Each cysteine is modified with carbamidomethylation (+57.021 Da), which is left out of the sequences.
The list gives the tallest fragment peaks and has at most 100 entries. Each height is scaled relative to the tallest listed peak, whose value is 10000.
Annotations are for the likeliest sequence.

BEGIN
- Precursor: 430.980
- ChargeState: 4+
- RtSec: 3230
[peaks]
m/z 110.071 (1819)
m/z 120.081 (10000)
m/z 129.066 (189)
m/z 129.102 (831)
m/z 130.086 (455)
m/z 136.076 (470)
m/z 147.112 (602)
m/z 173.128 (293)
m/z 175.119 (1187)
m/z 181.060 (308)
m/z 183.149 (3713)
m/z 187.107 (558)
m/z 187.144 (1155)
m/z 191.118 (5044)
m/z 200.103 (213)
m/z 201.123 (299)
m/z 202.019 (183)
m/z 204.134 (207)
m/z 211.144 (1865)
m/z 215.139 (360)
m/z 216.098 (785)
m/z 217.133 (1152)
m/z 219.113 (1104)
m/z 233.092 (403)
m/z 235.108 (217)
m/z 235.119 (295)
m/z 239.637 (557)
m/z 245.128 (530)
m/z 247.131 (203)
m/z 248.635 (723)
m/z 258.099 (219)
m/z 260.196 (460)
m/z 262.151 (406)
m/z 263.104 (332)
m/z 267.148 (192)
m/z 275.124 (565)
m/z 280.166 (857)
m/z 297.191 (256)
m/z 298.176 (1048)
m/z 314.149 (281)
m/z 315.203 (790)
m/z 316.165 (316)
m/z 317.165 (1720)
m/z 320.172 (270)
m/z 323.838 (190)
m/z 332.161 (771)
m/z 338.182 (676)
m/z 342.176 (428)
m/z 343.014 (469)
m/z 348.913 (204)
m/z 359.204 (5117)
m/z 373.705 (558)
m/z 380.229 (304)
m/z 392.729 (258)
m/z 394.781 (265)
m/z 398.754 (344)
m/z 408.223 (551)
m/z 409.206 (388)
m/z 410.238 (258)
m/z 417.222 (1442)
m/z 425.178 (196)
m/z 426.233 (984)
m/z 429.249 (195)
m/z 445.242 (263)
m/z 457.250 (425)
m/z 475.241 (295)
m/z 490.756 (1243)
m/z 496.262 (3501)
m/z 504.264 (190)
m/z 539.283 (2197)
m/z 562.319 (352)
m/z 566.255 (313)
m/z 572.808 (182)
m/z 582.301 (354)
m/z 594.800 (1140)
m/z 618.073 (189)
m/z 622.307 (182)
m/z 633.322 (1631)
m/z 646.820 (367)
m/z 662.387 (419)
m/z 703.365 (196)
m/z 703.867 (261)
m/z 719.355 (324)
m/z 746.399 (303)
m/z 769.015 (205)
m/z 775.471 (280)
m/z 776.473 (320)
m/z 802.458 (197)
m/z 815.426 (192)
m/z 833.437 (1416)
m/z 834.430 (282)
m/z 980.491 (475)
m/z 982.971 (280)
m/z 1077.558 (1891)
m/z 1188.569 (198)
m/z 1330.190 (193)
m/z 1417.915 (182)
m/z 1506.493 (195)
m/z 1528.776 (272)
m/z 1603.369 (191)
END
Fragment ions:
175.119 → y1 +R
262.151 → y2 +S
359.204 → y3 +P
496.262 → y4 +H
248.635 → y4++
633.322 → y5 +H
317.165 → y5++
746.399 → y6 +L
373.705 → y6++
833.437 → y7 +S
417.222 → y7++
490.756 → y8++ +F
1077.558 → y9 +P
539.283 → y9++
703.365 → y12++ +LSQ
219.113 → b2 +AF
316.165 → b3 +P
429.249 → b4 +L
245.128 → y2-NH3
342.176 → y3-NH3
815.426 → y7-H2O
594.800 → y10-NH3++
1528.776 → b14-H2O
191.118 → a2
173.128 → internal-LS-CO
183.149 → internal-PL-CO
201.123 → internal-LS
211.144 → internal-PL
216.098 → internal-SQ
235.108 → internal-FS
235.119 → internal-HP
247.131 → internal-HH-CO
275.124 → internal-HH
280.166 → internal-PLS-H2O
298.176 → internal-PLS
314.149 → internal-PFS-H2O
320.172 → internal-SLH-H2O
332.161 → internal-PFS
338.182 → internal-SLH
426.233 → internal-PLSQ
445.242 → internal-FPLS
475.241 → internal-SLHH
582.301 → internal-PFSLH
110.071 → imm. H
120.081 → imm. F
703.867 → y12++ iso1
Proposed peptide: AFPLSQPFSLHHPSR
Confidence: confident
Elemental formula: C80H117N23O20 | Protein's organism: Homo sapiens | Measured neutral mass: 1719.891 Da | Order not shown by the fragments: A1-F2, S5-Q6

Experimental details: Taxonomy: Homo sapiens. Sample details: clinical group: histologically normal; time: adult; material: B cells; extract: basic reversed-phase peptide fractionation; method: basic reversed-phase fractionation, LTQ Orbitrap Elite; fraction: 06. Precursor fragmentation: HCD.